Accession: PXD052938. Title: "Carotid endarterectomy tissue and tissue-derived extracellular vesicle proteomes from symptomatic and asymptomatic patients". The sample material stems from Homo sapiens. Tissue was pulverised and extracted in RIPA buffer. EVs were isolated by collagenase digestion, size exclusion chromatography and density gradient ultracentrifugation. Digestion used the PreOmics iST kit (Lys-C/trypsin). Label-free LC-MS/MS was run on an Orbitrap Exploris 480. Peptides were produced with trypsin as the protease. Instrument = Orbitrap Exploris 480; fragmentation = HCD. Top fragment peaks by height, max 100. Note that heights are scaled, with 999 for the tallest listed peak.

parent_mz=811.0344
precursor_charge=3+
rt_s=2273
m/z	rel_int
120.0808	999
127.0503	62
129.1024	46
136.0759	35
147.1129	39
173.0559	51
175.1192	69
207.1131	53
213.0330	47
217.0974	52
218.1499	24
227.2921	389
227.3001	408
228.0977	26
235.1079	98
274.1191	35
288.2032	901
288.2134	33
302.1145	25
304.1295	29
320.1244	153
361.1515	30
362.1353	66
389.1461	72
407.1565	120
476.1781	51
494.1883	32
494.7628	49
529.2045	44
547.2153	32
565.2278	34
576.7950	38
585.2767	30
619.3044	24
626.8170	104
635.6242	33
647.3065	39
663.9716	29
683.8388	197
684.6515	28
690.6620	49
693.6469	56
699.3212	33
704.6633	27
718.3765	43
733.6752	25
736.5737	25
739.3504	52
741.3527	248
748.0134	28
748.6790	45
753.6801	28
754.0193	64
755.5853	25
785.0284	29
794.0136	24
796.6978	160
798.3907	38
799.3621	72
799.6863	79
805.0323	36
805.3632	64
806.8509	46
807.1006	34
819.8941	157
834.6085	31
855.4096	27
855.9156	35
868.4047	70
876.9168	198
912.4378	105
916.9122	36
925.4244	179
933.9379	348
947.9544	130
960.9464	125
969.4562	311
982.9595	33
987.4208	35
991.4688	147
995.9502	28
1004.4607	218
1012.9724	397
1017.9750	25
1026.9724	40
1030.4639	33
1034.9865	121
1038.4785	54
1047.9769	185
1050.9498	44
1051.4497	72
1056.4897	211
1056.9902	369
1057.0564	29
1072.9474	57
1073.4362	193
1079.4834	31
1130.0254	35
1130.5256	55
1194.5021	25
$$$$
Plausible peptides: {"GDFSSANNR[Deamidated]DNTYNRVSEDLR": 0.90}
Modifications: citrullination on R9; Chemical formula: C98H151N33O40; Calculated monoisotopic mass: 2430.0796 Da; Error: +0.7 ppm; Intensity explained: 64%; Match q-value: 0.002; Protein: Fibrinogen alpha chain (FGA, P02671); Residues: 115-135; Protein's organism: Homo sapiens; Precursor neutral mass: 2430.081 Da; Stretches of unproven order: G1-D2, T12-Y13, N14-R15, S17-D19
Assigned peaks: imm(F) (120.0808), imm(Y) (136.0759), b_2 (173.0559), y_1 (175.1192), internal FS-CO (207.1131), internal FS-H2O (217.0974), internal FS (235.1079), y_2 (288.2032), b_3-H2O (302.1145), b_3 (320.1244), b_4-H2O (389.1461), b_4 (407.1565), b_5-H2O (476.1781), b_5 (494.1883), y_8²⁺ (494.7628), b_6-H2O (547.2153), b_6 (565.2278), y_5 (619.3044), y_10²⁺ (626.8170), y_11²⁺ (683.8388), y_18³⁺ (704.6633), y_6 (718.3765), y_12²⁺ (741.3527), y_19³⁺ (753.6801), y_19³⁺ M+1 (754.0193), parent-H2O³⁺ (805.0323), parent-NH3³⁺ (805.3632), y_13²⁺ (819.8941), y_14-NH3²⁺ (868.4047), y_14²⁺ (876.9168), y_15-NH3²⁺ (925.4244), y_15²⁺ (933.9379), y_16-NH3²⁺ (960.9464), y_16²⁺ (969.4562), y_17-NH3²⁺ (1004.4607), y_17²⁺ (1012.9724), y_18-NH3²⁺ (1047.9769), y_18²⁺ (1056.4897), y_18²⁺ M+1 (1056.9902), y_19²⁺ (1130.0254), y_19²⁺ M+1 (1130.5256)